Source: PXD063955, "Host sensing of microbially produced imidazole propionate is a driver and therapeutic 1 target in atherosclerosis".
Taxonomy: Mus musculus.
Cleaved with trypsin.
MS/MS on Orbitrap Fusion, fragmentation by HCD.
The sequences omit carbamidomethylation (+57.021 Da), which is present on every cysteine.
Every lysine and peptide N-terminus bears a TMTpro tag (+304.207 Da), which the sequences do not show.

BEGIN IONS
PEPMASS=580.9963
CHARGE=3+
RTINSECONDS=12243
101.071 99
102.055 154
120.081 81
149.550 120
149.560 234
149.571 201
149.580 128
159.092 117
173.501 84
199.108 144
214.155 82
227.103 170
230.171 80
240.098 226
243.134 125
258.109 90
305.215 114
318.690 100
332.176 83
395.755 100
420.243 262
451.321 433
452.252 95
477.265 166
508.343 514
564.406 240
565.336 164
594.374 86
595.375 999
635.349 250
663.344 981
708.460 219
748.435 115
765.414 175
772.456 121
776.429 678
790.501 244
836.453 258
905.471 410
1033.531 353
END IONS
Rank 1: N(+0.98)GWLEQISGK 99%
Modified residues: deamidation on N1 | Molecular formula: C66[13C]14H127N15[15N]4O23 | Calculated mass: 1739.9703 Da | Organism: Mus musculus | Precursor neutral mass: 1739.967 Da | Stretches of unproven order: none
Peak annotations:
y3	595.375
b3	663.344
b4	776.429
y2	508.343
y1	451.321
b5	905.471
b6	1033.531
b1	420.243
a3	635.349
internal EQ-H2O	240.098
y4	708.460
b2	477.265
Imm-E	102.055
internal LE	243.134
Imm-W	159.092
a4	748.435
cleaved tag	305.215
Imm-Q	101.071
internal EQ	258.109